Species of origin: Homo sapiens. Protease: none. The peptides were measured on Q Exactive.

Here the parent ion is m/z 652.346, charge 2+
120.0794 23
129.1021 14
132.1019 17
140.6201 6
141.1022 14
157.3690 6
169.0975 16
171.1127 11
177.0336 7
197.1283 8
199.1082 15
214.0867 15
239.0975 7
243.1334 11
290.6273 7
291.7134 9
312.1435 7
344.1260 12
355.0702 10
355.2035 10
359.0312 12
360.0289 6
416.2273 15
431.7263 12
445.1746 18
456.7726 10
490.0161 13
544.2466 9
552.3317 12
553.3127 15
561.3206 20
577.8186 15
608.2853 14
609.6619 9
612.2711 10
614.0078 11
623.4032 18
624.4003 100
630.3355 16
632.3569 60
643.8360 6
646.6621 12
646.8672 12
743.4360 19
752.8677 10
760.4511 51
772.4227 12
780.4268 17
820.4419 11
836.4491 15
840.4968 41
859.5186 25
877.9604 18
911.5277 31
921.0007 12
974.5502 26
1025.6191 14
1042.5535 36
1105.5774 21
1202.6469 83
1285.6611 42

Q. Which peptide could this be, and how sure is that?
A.
1. TPMDVKAGVRVM - 0.99

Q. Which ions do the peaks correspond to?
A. a2 = 171.1127 | b2 = 199.1082 | b3-H2O = 312.1435 | PMD internal = 344.1260 | b4 = 445.1746 | b5 = 544.2466 | y5 = 561.3206 | b11++ = 577.8186 | y6 = 632.3569 | p-NH3++ = 643.8360 | y7-NH3 = 743.4360 | y7 = 760.4511 | y8 = 859.5186 | y9 = 974.5502 | y10 = 1105.5774 | y11 = 1202.6469